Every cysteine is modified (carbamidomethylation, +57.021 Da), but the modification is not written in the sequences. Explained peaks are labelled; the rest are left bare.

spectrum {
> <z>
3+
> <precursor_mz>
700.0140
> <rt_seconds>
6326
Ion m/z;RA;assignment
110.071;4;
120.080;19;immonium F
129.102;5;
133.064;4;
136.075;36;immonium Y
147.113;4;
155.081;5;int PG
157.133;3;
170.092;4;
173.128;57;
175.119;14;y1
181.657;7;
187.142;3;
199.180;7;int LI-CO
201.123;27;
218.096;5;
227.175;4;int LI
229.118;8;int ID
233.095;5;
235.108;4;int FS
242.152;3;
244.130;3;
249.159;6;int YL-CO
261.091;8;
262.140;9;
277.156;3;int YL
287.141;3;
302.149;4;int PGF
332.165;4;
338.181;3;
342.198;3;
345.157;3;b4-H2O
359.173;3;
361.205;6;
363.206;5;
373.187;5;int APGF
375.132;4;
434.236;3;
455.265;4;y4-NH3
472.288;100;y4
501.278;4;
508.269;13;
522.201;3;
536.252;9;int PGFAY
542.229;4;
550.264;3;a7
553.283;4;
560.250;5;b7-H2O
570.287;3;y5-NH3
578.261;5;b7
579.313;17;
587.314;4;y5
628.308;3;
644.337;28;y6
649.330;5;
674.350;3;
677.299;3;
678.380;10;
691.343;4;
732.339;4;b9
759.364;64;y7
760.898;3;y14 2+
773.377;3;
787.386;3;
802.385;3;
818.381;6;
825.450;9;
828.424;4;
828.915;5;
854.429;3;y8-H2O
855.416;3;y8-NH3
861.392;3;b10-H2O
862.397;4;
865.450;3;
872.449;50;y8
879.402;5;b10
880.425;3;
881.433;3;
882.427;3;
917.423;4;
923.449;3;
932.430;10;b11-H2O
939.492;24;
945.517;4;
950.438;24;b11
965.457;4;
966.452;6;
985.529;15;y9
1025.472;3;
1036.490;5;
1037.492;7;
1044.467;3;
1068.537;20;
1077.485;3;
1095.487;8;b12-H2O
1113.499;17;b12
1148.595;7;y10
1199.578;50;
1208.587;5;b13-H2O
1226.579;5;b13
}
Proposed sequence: AGFSGSAPGFAYLIDGDPSLR (secure, 99%)
Mods: none | Molecular formula: C95H140N24O30 | Calculated mass: 2097.0167 Da | Precursor mass error: +1.6 ppm | Share of listed intensity explained: 53% | Bonds covered: 11 of 20 | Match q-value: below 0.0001 | Protein: Carboxyltransferase domain-containing protein (Rv0264c, P95221) | Protein positions: 124-144 | Protein's organism: Mycobacterium tuberculosis
Probably mixed in: TVMENFVAFVDK (2+), giving y1 (147.113); b2 (201.123); y2 (262.140); b3 (332.165); y5 (579.313); y6 (678.380); y7 (825.450); y8 (939.492); y9 (1068.537); y10 (1199.578)

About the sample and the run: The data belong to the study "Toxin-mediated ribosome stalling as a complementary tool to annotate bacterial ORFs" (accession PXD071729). Derived from Mycobacterium tuberculosis H37Rv. The peptides come from proteins digested with trypsin. Instrument of acquisition: Orbitrap Eclipse.